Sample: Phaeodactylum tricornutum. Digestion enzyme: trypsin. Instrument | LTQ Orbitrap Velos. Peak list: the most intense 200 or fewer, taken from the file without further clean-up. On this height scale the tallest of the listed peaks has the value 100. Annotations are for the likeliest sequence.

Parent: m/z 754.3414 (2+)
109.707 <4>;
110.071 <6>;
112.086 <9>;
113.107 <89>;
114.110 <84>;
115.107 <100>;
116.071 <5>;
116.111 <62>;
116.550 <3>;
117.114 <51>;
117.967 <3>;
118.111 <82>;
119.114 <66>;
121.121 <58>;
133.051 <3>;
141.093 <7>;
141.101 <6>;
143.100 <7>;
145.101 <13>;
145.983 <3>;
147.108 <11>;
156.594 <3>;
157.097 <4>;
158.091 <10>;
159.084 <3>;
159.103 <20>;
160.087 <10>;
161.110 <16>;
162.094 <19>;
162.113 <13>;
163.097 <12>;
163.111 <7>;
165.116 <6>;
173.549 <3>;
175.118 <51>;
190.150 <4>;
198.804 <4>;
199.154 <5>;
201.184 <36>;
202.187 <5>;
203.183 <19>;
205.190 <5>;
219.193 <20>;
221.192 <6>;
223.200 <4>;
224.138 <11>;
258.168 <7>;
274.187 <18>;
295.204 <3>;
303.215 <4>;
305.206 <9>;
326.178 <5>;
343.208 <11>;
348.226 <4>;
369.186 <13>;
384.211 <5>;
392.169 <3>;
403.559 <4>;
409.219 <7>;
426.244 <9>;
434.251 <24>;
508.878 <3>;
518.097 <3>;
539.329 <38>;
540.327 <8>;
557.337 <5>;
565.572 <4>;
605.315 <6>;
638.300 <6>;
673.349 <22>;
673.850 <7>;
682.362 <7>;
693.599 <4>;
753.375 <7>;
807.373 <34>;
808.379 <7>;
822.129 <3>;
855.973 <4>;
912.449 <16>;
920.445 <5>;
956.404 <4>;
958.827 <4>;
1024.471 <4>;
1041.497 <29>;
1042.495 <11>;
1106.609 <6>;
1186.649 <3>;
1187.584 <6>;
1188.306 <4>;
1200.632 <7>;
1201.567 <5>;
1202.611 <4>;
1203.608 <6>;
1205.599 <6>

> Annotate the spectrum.
175.118 is y1 +R, 274.187 is y2 +V, 434.251 is b1 +(itraq8)-E, 605.315 is b3 +GN, 807.373 is b5 +SD, 920.445 is b6 +L, 158.091 is y1-17, 343.208 is y3-98, 112.086 is immonium R-17, 113.107 is reporter, 114.110 is reporter, 115.107 is reporter, 116.111 is reporter, 117.114 is reporter, 118.111 is reporter, 119.114 is reporter, 121.121 is reporter, 808.379 is b5 isotope

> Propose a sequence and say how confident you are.
(itraq8)-EGNSDLM(ox)S(ph)VR
Chance of being right: 99%